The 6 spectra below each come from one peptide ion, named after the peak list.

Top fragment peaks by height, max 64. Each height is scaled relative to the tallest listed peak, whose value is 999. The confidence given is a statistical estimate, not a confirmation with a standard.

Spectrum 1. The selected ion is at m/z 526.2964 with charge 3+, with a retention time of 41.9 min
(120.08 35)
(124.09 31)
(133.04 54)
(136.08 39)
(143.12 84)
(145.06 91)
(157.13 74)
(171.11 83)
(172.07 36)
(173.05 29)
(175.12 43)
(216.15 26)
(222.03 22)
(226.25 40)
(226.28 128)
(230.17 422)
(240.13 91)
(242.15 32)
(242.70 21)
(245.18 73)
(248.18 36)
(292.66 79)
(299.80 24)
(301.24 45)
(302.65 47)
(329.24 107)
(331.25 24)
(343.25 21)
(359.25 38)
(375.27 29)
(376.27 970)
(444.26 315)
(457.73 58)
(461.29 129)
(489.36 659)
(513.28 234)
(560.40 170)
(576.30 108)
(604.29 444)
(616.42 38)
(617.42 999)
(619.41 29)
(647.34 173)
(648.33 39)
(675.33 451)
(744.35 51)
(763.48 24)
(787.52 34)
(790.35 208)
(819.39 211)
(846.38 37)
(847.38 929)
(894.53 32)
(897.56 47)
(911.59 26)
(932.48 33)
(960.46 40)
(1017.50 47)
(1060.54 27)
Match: (tmt)-VDC(cam)AN(deam)GIGALK(tmt) - very strong
Elemental formula: C62[13C]8H119N15[15N]2O21S | Precursor error: -1.4 ppm | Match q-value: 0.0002
Peaks accounted for:
(120.08 35) (unassigned)
(124.09 31) (unassigned)
(133.04 54) (immonium C(cam))
(136.08 39) (unassigned)
(143.12 84) (int GI-CO)
(145.06 91) (int N(deam)G-CO)
(157.13 74) (unassigned)
(171.11 83) (int GI)
(172.07 36) (unassigned)
(173.05 29) (int N(deam)G)
(175.12 43) (unassigned)
(216.15 26) (unassigned)
(222.03 22) (unassigned)
(226.25 40) (unassigned)
(226.28 128) (unassigned)
(230.17 422) (intact tag)
(240.13 91) (unassigned)
(242.15 32) (int IGA)
(242.70 21) (unassigned)
(245.18 73) (y2^2)
(248.18 36) (unassigned)
(292.66 79) (unassigned)
(299.80 24) (unassigned)
(301.24 45) (a1)
(302.65 47) (unassigned)
(329.24 107) (b1)
(331.25 24) (unassigned)
(343.25 21) (unassigned)
(359.25 38) (y1-NH3)
(375.27 29) (unassigned)
(376.27 970) (y1)
(444.26 315) (b2)
(457.73 58) (unassigned)
(461.29 129) (unassigned)
(489.36 659) (y2)
(513.28 234) (unassigned)
(560.40 170) (y3)
(576.30 108) (a3)
(604.29 444) (b3)
(616.42 38) (unassigned)
(617.42 999) (y4)
(619.41 29) (unassigned)
(647.34 173) (a4)
(648.33 39) (unassigned)
(675.33 451) (b4)
(744.35 51) (unassigned)
(763.48 24) (unassigned)
(787.52 34) (y6)
(790.35 208) (b5)
(819.39 211) (a6)
(846.38 37) (unassigned)
(847.38 929) (b6)
(894.53 32) (unassigned)
(897.56 47) (unassigned)
(911.59 26) (unassigned)
(932.48 33) (unassigned)
(960.46 40) (b7)
(1017.50 47) (unassigned)
(1060.54 27) (unassigned)

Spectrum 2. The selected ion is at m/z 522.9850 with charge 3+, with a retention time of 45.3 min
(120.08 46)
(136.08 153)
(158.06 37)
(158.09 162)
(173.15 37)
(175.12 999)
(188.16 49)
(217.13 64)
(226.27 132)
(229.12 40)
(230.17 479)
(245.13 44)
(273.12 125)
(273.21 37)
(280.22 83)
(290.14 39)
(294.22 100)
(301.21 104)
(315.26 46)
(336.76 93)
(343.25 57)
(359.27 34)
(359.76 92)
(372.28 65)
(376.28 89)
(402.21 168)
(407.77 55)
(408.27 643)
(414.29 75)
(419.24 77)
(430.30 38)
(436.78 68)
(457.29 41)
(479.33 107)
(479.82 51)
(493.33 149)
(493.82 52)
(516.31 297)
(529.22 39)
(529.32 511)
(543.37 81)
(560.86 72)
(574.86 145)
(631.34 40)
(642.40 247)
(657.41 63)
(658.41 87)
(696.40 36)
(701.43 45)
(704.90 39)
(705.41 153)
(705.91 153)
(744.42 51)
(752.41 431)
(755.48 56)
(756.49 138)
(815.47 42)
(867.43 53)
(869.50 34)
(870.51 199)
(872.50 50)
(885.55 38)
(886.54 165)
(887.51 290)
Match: (tmt)-K(tmt)LN(deam)GLYPFR - very strong
Elemental formula: C69[13C]8H121N15[15N]2O17 | Precursor error: -0.2 ppm | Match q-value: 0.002
Peaks accounted for:
(120.08 46) (immonium F)
(136.08 153) (immonium Y)
(158.06 37) (unassigned)
(158.09 162) (y1-NH3)
(173.15 37) (unassigned)
(175.12 999) (y1)
(188.16 49) (unassigned)
(217.13 64) (unassigned)
(226.27 132) (unassigned)
(229.12 40) (unassigned)
(230.17 479) (intact tag)
(245.13 44) (unassigned)
(273.12 125) (unassigned)
(273.21 37) (unassigned)
(280.22 83) (unassigned)
(290.14 39) (unassigned)
(294.22 100) (b1^2)
(301.21 104) (unassigned)
(315.26 46) (unassigned)
(336.76 93) (unassigned)
(343.25 57) (unassigned)
(359.27 34) (unassigned)
(359.76 92) (unassigned)
(372.28 65) (unassigned)
(376.28 89) (unassigned)
(402.21 168) (y3-NH3)
(407.77 55) (unassigned)
(408.27 643) (b3^2)
(414.29 75) (unassigned)
(419.24 77) (y3)
(430.30 38) (unassigned)
(436.78 68) (b4^2)
(457.29 41) (unassigned)
(479.33 107) (unassigned)
(479.82 51) (unassigned)
(493.33 149) (b5^2)
(493.82 52) (unassigned)
(516.31 297) (unassigned)
(529.22 39) (unassigned)
(529.32 511) (unassigned)
(543.37 81) (unassigned)
(560.86 72) (unassigned)
(574.86 145) (b6^2)
(631.34 40) (unassigned)
(642.40 247) (unassigned)
(657.41 63) (unassigned)
(658.41 87) (unassigned)
(696.40 36) (unassigned)
(701.43 45) (unassigned)
(704.90 39) (unassigned)
(705.41 153) (unassigned)
(705.91 153) (unassigned)
(744.42 51) (unassigned)
(752.41 431) (y6)
(755.48 56) (unassigned)
(756.49 138) (unassigned)
(815.47 42) (unassigned)
(867.43 53) (y7)
(869.50 34) (unassigned)
(870.51 199) (unassigned)
(872.50 50) (unassigned)
(885.55 38) (unassigned)
(886.54 165) (unassigned)
(887.51 290) (unassigned)

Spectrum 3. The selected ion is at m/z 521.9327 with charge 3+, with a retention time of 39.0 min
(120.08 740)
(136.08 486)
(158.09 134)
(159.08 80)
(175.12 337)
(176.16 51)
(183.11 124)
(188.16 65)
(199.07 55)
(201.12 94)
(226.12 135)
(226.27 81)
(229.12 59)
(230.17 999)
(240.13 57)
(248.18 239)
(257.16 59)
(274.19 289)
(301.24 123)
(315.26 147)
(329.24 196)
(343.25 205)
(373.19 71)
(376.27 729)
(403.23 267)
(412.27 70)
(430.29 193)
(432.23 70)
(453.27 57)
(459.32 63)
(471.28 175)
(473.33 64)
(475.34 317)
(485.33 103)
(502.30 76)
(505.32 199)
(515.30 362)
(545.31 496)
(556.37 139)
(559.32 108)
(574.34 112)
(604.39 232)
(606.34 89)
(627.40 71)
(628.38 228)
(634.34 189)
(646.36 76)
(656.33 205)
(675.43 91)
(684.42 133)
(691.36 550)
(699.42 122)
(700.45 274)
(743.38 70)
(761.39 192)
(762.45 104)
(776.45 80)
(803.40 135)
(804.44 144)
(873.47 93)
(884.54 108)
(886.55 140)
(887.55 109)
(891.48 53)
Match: (tmt)-VTDTDFD(-h2o)GVEVR - strong
Elemental formula: C65[13C]4H107N16[15N]O24 | Precursor error: -1.1 ppm | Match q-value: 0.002
Peaks accounted for:
(120.08 740) (immonium F)
(136.08 486) (unassigned)
(158.09 134) (y1-NH3)
(159.08 80) (unassigned)
(175.12 337) (y1)
(176.16 51) (unassigned)
(183.11 124) (unassigned)
(188.16 65) (unassigned)
(199.07 55) (unassigned)
(201.12 94) (unassigned)
(226.12 135) (unassigned)
(226.27 81) (unassigned)
(229.12 59) (unassigned)
(230.17 999) (intact tag)
(240.13 57) (unassigned)
(248.18 239) (unassigned)
(257.16 59) (y2-NH3)
(274.19 289) (y2)
(301.24 123) (a1)
(315.26 147) (unassigned)
(329.24 196) (b1)
(343.25 205) (unassigned)
(373.19 71) (unassigned)
(376.27 729) (unassigned)
(403.23 267) (y3)
(412.27 70) (b2-H2O)
(430.29 193) (b2)
(432.23 70) (unassigned)
(453.27 57) (unassigned)
(459.32 63) (unassigned)
(471.28 175) (unassigned)
(473.33 64) (unassigned)
(475.34 317) (unassigned)
(485.33 103) (unassigned)
(502.30 76) (y4)
(505.32 199) (unassigned)
(515.30 362) (unassigned)
(545.31 496) (b3)
(556.37 139) (unassigned)
(559.32 108) (y5)
(574.34 112) (unassigned)
(604.39 232) (unassigned)
(606.34 89) (unassigned)
(627.40 71) (unassigned)
(628.38 228) (unassigned)
(634.34 189) (unassigned)
(646.36 76) (b4)
(656.33 205) (y6)
(675.43 91) (unassigned)
(684.42 133) (unassigned)
(691.36 550) (unassigned)
(699.42 122) (unassigned)
(700.45 274) (unassigned)
(743.38 70) (b5-H2O)
(761.39 192) (b5)
(762.45 104) (unassigned)
(776.45 80) (unassigned)
(803.40 135) (y7)
(804.44 144) (unassigned)
(873.47 93) (unassigned)
(884.54 108) (unassigned)
(886.55 140) (unassigned)
(887.55 109) (unassigned)
(891.48 53) (unassigned)

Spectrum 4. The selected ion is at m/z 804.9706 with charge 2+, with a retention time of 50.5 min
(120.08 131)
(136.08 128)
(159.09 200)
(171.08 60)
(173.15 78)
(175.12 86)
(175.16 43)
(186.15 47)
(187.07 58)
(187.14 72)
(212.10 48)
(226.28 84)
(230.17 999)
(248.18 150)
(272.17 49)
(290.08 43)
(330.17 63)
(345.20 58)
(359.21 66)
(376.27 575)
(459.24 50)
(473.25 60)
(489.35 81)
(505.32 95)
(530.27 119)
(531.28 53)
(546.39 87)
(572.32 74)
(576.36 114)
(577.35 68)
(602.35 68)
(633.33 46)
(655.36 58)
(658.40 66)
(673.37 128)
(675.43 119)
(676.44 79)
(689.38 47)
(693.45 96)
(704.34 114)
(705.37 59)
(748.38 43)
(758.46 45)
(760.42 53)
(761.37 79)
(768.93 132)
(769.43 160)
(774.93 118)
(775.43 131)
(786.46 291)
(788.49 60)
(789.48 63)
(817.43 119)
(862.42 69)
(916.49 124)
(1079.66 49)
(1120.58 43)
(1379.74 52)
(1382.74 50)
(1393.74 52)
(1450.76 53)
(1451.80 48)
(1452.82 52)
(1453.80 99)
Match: (tmt)-QGDSSLVFGIK(tmt) - very strong
Elemental formula: C67[13C]8H123N15[15N]2O21 | Precursor error: -1.4 ppm | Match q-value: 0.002
Peaks accounted for:
(120.08 131) (immonium F)
(136.08 128) (unassigned)
(159.09 200) (unassigned)
(171.08 60) (unassigned)
(173.15 78) (unassigned)
(175.12 86) (unassigned)
(175.16 43) (unassigned)
(186.15 47) (unassigned)
(187.07 58) (unassigned)
(187.14 72) (unassigned)
(212.10 48) (unassigned)
(226.28 84) (unassigned)
(230.17 999) (intact tag)
(248.18 150) (unassigned)
(272.17 49) (unassigned)
(290.08 43) (unassigned)
(330.17 63) (unassigned)
(345.20 58) (unassigned)
(359.21 66) (unassigned)
(376.27 575) (y1)
(459.24 50) (unassigned)
(473.25 60) (unassigned)
(489.35 81) (y2)
(505.32 95) (unassigned)
(530.27 119) (b3)
(531.28 53) (unassigned)
(546.39 87) (y3)
(572.32 74) (unassigned)
(576.36 114) (unassigned)
(577.35 68) (unassigned)
(602.35 68) (unassigned)
(633.33 46) (unassigned)
(655.36 58) (unassigned)
(658.40 66) (unassigned)
(673.37 128) (unassigned)
(675.43 119) (unassigned)
(676.44 79) (unassigned)
(689.38 47) (unassigned)
(693.45 96) (y4)
(704.34 114) (b5)
(705.37 59) (unassigned)
(748.38 43) (unassigned)
(758.46 45) (unassigned)
(760.42 53) (unassigned)
(761.37 79) (unassigned)
(768.93 132) (unassigned)
(769.43 160) (unassigned)
(774.93 118) (unassigned)
(775.43 131) (unassigned)
(786.46 291) (unassigned)
(788.49 60) (unassigned)
(789.48 63) (unassigned)
(817.43 119) (b6)
(862.42 69) (unassigned)
(916.49 124) (b7)
(1079.66 49) (y8)
(1120.58 43) (b9)
(1379.74 52) (unassigned)
(1382.74 50) (unassigned)
(1393.74 52) (unassigned)
(1450.76 53) (unassigned)
(1451.80 48) (unassigned)
(1452.82 52) (unassigned)
(1453.80 99) (unassigned)

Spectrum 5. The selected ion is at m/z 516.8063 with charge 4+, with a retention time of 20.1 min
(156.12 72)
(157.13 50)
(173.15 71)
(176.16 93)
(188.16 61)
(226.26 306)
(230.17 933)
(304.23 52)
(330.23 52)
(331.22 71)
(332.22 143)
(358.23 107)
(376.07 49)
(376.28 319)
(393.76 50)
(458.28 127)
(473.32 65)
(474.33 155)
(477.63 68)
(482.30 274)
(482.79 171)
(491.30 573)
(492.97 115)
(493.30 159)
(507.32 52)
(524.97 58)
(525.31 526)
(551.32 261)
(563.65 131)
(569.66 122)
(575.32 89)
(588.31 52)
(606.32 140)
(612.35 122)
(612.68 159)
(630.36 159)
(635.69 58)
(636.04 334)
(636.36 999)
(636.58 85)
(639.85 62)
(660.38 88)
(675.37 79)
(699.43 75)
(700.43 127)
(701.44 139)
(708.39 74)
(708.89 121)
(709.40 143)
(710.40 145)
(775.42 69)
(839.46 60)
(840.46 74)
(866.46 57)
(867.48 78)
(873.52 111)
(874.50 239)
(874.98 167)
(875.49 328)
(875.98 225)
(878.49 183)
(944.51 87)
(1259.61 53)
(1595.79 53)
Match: (tmt)-QK(tmt)AEADK(tmt)N(deam)DK(tmt) - very strong
Elemental formula: C78[13C]16H158N18[15N]4O28 | Precursor error: -3.5 ppm | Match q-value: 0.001
Peaks accounted for:
(156.12 72) (unassigned)
(157.13 50) (unassigned)
(173.15 71) (unassigned)
(176.16 93) (unassigned)
(188.16 61) (unassigned)
(226.26 306) (unassigned)
(230.17 933) (intact tag)
(304.23 52) (unassigned)
(330.23 52) (a1)
(331.22 71) (unassigned)
(332.22 143) (unassigned)
(358.23 107) (b1)
(376.07 49) (unassigned)
(376.28 319) (y1)
(393.76 50) (b3^2)
(458.28 127) (b4^2)
(473.32 65) (unassigned)
(474.33 155) (unassigned)
(477.63 68) (unassigned)
(482.30 274) (y4^2)
(482.79 171) (unassigned)
(491.30 573) (y2)
(492.97 115) (unassigned)
(493.30 159) (unassigned)
(507.32 52) (unassigned)
(524.97 58) (unassigned)
(525.31 526) (b8^3)
(551.32 261) (b6^2)
(563.65 131) (b9^3)
(569.66 122) (y9^3)
(575.32 89) (y6^2)
(588.31 52) (y3-H2O)
(606.32 140) (y3)
(612.35 122) (unassigned)
(612.68 159) (unassigned)
(630.36 159) (unassigned)
(635.69 58) (unassigned)
(636.04 334) (unassigned)
(636.36 999) (unassigned)
(636.58 85) (unassigned)
(639.85 62) (y7^2)
(660.38 88) (unassigned)
(675.37 79) (y8^2)
(699.43 75) (unassigned)
(700.43 127) (unassigned)
(701.44 139) (unassigned)
(708.39 74) (unassigned)
(708.89 121) (unassigned)
(709.40 143) (unassigned)
(710.40 145) (unassigned)
(775.42 69) (unassigned)
(839.46 60) (unassigned)
(840.46 74) (unassigned)
(866.46 57) (unassigned)
(867.48 78) (unassigned)
(873.52 111) (unassigned)
(874.50 239) (unassigned)
(874.98 167) (unassigned)
(875.49 328) (unassigned)
(875.98 225) (unassigned)
(878.49 183) (unassigned)
(944.51 87) (unassigned)
(1259.61 53) (unassigned)
(1595.79 53) (unassigned)

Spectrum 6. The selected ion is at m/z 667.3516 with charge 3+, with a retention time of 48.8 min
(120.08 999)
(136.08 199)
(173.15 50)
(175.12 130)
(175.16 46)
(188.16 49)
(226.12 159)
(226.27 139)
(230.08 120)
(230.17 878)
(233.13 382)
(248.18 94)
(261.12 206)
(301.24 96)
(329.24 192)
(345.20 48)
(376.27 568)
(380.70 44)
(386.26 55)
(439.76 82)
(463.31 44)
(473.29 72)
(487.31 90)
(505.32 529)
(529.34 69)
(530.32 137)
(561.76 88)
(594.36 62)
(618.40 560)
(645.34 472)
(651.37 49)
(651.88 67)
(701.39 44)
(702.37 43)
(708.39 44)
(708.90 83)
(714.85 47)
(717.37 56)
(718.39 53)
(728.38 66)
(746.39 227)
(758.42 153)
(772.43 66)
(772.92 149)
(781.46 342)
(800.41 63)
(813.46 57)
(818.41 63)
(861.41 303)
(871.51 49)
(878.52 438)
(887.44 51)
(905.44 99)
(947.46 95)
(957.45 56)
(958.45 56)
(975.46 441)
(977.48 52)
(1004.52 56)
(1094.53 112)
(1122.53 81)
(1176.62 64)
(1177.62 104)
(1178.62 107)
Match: (tmt)-VGSGDTN(deam)NFPYLEK(tmt) - strong; (tmt)-VGSGDTNN(deam)FPYLEK(tmt) - very weak
The fragments leave the site open.
Elemental formula: C84[13C]8H140N18[15N]2O29 | Precursor error: +1.3 ppm | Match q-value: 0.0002
Peaks accounted for for the first candidate:
(120.08 999) (immonium F)
(136.08 199) (immonium Y)
(173.15 50) (unassigned)
(175.12 130) (unassigned)
(175.16 46) (unassigned)
(188.16 49) (unassigned)
(226.12 159) (unassigned)
(226.27 139) (unassigned)
(230.08 120) (int N(deam)N)
(230.17 878) (intact tag)
(233.13 382) (int PY-CO)
(248.18 94) (unassigned)
(261.12 206) (int PY)
(301.24 96) (a1)
(329.24 192) (b1)
(345.20 48) (unassigned)
(376.27 568) (y1)
(380.70 44) (unassigned)
(386.26 55) (b2)
(439.76 82) (y5^2)
(463.31 44) (unassigned)
(473.29 72) (b3)
(487.31 90) (y2-H2O)
(505.32 529) (y2)
(529.34 69) (unassigned)
(530.32 137) (unassigned)
(561.76 88) (unassigned)
(594.36 62) (unassigned)
(618.40 560) (y3)
(645.34 472) (b5)
(651.37 49) (unassigned)
(651.88 67) (unassigned)
(701.39 44) (unassigned)
(702.37 43) (unassigned)
(708.39 44) (unassigned)
(708.90 83) (unassigned)
(714.85 47) (unassigned)
(717.37 56) (unassigned)
(718.39 53) (a6)
(728.38 66) (b6-H2O)
(746.39 227) (b6)
(758.42 153) (unassigned)
(772.43 66) (unassigned)
(772.92 149) (unassigned)
(781.46 342) (y4)
(800.41 63) (unassigned)
(813.46 57) (unassigned)
(818.41 63) (unassigned)
(861.41 303) (b7)
(871.51 49) (unassigned)
(878.52 438) (y5)
(887.44 51) (unassigned)
(905.44 99) (unassigned)
(947.46 95) (a8)
(957.45 56) (b8-H2O)
(958.45 56) (b8-H2O isotope)
(975.46 441) (b8)
(977.48 52) (unassigned)
(1004.52 56) (unassigned)
(1094.53 112) (a9)
(1122.53 81) (b9)
(1176.62 64) (unassigned)
(1177.62 104) (unassigned)
(1178.62 107) (unassigned)

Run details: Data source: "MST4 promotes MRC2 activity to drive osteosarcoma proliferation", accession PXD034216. Origin (species): Homo sapiens. Protein digestion was performed with trypsin. Tandem mass spectra were obtained on Orbitrap Fusion by means of HCD fragmentation.